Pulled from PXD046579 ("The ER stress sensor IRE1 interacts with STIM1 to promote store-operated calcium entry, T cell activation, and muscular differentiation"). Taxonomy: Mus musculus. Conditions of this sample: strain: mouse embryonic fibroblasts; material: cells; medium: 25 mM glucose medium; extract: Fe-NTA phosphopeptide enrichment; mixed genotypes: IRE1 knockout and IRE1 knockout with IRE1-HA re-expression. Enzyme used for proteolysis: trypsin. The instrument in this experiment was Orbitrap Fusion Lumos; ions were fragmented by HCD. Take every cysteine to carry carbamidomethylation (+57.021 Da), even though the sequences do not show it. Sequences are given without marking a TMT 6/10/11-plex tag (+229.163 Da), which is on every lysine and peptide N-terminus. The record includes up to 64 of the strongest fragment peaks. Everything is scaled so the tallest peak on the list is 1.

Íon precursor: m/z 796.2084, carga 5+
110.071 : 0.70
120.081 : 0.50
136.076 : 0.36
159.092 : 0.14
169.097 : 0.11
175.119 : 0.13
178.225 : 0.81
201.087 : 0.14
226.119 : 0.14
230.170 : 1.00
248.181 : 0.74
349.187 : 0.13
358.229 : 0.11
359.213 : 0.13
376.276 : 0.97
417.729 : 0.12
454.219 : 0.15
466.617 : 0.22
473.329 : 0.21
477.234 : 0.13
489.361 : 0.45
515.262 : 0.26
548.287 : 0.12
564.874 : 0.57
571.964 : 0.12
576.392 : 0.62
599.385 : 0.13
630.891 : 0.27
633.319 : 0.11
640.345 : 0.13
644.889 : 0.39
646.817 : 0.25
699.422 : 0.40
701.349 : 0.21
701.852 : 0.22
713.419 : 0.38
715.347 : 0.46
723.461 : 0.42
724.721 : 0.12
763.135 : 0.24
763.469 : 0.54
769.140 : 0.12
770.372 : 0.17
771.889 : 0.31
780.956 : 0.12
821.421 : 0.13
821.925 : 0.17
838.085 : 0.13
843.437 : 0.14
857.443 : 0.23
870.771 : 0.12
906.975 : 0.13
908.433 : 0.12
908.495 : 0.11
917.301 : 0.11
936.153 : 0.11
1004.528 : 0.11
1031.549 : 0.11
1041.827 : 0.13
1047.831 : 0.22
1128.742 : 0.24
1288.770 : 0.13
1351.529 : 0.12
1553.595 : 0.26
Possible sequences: {"KTLVLDCHYPEDEIGHEDEAESDIFSIK": "high"}
PTMs: only the fixed ones
Theoretical neutral mass: 3976.0020 Da
Share of listed intensity explained: 43%
Backbone bonds with an ion: 10 of 27
From protein: Complement component 1 Q subcomponent-binding protein, mitochondrial (C1qbp, O35658)
Protein positions: 176-203
Measured neutral mass: 3976.006 Da
Residues whose order the peaks leave open: K1-D6, Y9-I14, G15-D18, E19-D23
Peak annotations: 376.276 = y1; 489.361 = y2; 576.392 = y3; 723.461 = y4; 1128.742 = b6; 564.874 = b6^2; 1288.770 = b7; 644.889 = b7^2; 713.419 = b8^2; 724.721 = b14^3; 870.771 = b18^3; 1047.831 = b23^3; 110.071 = imm H; 120.081 = imm F; 136.076 = imm Y; 230.170 = cleaved tag